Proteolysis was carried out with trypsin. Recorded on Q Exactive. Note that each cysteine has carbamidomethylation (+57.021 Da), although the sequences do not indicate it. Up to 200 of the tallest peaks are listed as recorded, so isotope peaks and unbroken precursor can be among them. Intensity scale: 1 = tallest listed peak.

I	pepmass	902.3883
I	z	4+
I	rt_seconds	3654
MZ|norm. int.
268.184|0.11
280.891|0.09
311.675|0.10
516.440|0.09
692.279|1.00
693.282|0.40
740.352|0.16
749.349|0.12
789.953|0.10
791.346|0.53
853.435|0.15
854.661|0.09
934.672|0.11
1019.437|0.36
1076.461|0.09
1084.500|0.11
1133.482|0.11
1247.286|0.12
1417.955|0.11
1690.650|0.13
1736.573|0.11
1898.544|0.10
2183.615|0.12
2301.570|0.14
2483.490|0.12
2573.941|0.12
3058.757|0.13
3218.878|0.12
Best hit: RIHDSMICAGLDQGGIDSCQGDSGGPMVCENGGR
Confidence in the match: high
Mods: only the fixed ones
Molecular formula: C140H228N48O54S5
Cleavages seen: 9 of 33
Peak identities:
* 692.279 = y6
* 791.346 = y7
* 1019.437 = y9
* 1076.461 = y10
* 1133.482 = y11
* 740.352 = b6
* 853.435 = b7
* 1084.500 = b9
* 749.349 = b13^2+
* 693.282 = y6 iso1